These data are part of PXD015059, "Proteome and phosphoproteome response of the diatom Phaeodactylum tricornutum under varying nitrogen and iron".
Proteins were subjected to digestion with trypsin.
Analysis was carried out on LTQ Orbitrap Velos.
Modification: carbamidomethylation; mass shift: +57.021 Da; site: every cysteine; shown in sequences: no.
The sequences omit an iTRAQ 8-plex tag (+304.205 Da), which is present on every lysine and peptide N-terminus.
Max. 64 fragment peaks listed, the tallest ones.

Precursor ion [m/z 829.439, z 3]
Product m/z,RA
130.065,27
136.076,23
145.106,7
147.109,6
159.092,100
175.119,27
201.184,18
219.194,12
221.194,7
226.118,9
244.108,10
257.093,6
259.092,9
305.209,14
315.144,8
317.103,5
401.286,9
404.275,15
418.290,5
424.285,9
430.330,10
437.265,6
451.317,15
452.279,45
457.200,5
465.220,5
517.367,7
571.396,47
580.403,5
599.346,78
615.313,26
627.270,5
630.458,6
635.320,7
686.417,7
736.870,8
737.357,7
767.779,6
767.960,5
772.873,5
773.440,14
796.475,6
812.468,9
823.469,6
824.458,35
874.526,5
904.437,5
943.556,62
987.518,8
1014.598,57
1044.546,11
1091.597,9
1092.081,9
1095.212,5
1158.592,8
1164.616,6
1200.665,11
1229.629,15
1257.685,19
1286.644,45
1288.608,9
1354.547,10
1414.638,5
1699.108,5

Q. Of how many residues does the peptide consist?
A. A total of 20 residues.

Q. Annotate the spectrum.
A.
136.076: imm(Y)
159.092: imm(W)
175.119: y1
226.118: int PQ
244.108: int GW
305.209: tag ion
315.144: int AGW
401.286: y3
424.285: a1
452.279: b1
571.396: y5
599.346: b2
686.417: y6
773.440: y7
812.468: y8-H2O
824.458: b4
943.556: y9
987.518: b5
1014.598: y10
1044.546: b6
1158.592: b7
1200.665: y11
1229.629: b8
1257.685: y12
1286.644: b9

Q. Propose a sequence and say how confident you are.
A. FFPQYGNAGWALGSN[+0.9840]GLLLR - very strong

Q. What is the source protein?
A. Photosynthesis system II assembly factor Ycf48/Hcf136-like domain-containing protein (PTTT1_LOCUS40653, A0A8J9SFF9), residues 386 to 405.

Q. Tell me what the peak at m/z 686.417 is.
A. The ion at m/z 686.417 is y6, corresponding to the last 6 residues (NGLLLR), charge 1+.

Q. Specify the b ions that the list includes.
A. b1, b2, b4, b5, b6, b7, b8 and b9.